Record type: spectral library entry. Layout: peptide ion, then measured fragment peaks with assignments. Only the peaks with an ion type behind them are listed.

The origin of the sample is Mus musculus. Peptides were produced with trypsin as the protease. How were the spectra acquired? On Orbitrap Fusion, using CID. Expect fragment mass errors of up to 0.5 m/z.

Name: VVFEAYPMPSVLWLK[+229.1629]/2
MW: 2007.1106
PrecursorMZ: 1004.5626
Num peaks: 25
376.39 62 y1
447.30 39 a4
475.28 27 b4
489.53 36 y2
546.32 88 b5
547.28 34 b5 isotope
650.37 21 y9(2+)
675.46 56 y3
676.48 25 y3 isotope
681.38 91 a6
691.33 40 b6-H2O
709.35 466 b6
710.39 199 b6 isotope
732.28 140 y10(2+)
887.45 29 y5
888.58 20 y5 isotope
905.91 91 y13(2+)
937.39 91 b8
938.36 56 b8 isotope
1071.57 174 y7
1202.41 25 b11-H2O
1220.37 21 b11
1299.62 999 y9
1300.60 935 y9 isotope
1462.62 109 y10
Match confidence: confident, 99%

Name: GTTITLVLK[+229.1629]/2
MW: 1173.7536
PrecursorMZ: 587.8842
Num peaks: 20
373.41 33 b4
376.52 999 y1
377.56 91 y1 isotope
456.41 40 b5-H2O
474.31 41 b5
475.43 14 b5 isotope
489.52 720 y2
490.62 193 y2 isotope
569.45 239 b6-H2O
579.03 207 p-H2O(2+)
668.42 205 b7-H2O
669.43 60 b7-H2O isotope
686.43 358 b7
687.54 142 b7 isotope
701.52 92 y4
702.68 32 y4 isotope
781.51 206 b8-H2O
782.54 63 b8-H2O isotope
799.56 382 b8
800.59 163 b8 isotope
Match confidence: confident, 99%

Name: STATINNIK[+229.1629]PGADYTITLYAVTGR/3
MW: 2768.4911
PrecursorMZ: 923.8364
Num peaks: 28
432.42 119 y4
456.36 90 b5-H2O
474.35 101 b5
503.46 211 y5
587.20 510 b9(2+)
666.38 346 y6
667.37 160 y6 isotope
699.44 285 b12(2+)
779.43 182 y7
799.78 999 y15(2+)
815.44 98 b8
880.53 771 y8
889.04 139 b15(2+)
945.63 135 b16(2+)
977.90 441 y16(2+)
987.18 88 b17-H2O(2+)
993.45 123 y9
1052.77 192 b18(2+)
1091.86 285 y18(2+)
1094.50 140 y10
1148.42 330 y19(2+)
1172.51 282 b9
1173.54 192 b9 isotope
1205.25 152 y20(2+)
1257.51 101 y11
1258.58 100 y11 isotope
1597.63 679 y15
1598.57 571 y15 isotope
Match confidence: confident, 99%

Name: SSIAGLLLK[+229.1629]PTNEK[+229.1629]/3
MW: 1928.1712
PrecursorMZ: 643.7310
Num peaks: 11
376.41 63 y1
377.42 21 y1 isotope
511.42 24 b6-H2O
548.17 383 y11(3+) or b9-H2O(2+)
557.23 999 b9(2+)
588.29 163 y6(2+)
701.28 57 y8(2+)
755.48 34 b8
786.29 39 y10(2+)
817.49 670 y5
818.54 201 y5 isotope
Match confidence: confident, 99%

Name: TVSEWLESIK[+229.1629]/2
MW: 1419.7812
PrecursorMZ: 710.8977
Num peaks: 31
376.42 999 y1
377.33 147 y1 isotope
399.19 30 b4-H2O
489.45 234 y2
490.48 57 y2 isotope
575.29 31 a5
576.39 324 y3
577.48 68 y3 isotope
585.34 77 b5-H2O
586.34 30 b5-H2O isotope
603.26 71 b5
610.99 130 y8(2+)
687.38 76 y4-H2O
698.40 164 b6-H2O
699.52 58 b6-H2O isotope
702.01 274 p-H2O(2+)
705.40 175 y4
706.32 35 y4 isotope
716.35 22 b6
818.50 187 y5
819.55 54 y5 isotope
827.35 123 b7-H2O
828.39 67 b7-H2O isotope
845.38 102 b7
846.45 25 b7 isotope
1004.49 69 y6
1005.50 30 y6 isotope
1027.40 280 b9-H2O
1028.51 134 b9-H2O isotope
1045.49 135 b9
1046.67 57 b9 isotope
Match confidence: confident, 99%